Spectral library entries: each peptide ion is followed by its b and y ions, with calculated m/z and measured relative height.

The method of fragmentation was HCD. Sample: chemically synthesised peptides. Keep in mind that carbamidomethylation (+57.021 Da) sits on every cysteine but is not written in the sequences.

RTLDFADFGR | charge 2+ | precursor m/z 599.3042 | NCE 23
175.119 (5) y1
379.209 (96) y3
486.267 (50) b4
633.336 (2) b5
712.341 (49) y6
819.400 (100) b7
940.452 (2) y8
966.468 (4) b8
1023.489 (5) b9
1041.500 (7) y9

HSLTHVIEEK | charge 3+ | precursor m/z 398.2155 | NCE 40
147.113 (79) y1
225.098 (88) b2
276.155 (48) y2
288.648 (100) b5^2
338.182 (64) b3
405.198 (23) y3
439.230 (61) b4
518.282 (34) y4
576.289 (52) b5
617.350 (13) y5
675.357 (8) b6

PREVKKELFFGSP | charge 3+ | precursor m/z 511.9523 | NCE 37
116.071 (100) y1
203.103 (12) y2
254.161 (5) b2
260.124 (1) y3
305.687 (1) b5^2
369.735 (3) b6^2
383.204 (5) b3
434.256 (4) b7^2
482.272 (7) b4
490.798 (4) b8^2
564.332 (8) b9^2
576.327 (1) y10^2
610.367 (8) b5
637.866 (3) b10^2
666.377 (3) b11^2
709.893 (3) b12^2
738.462 (1) b6
867.505 (2) b7
980.589 (1) b8
1127.657 (1) b9

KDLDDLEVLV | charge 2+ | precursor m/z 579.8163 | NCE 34
118.086 (31) y1
231.170 (58) y2
244.129 (6) b2
330.239 (1) y3
350.679 (1) b6^2
357.213 (5) b3
415.201 (3) b7^2
464.735 (1) b8^2
472.240 (9) b4
587.267 (18) b5
700.351 (24) b6
802.419 (2) y7
829.394 (100) b7
928.462 (96) b8
1041.546 (13) b9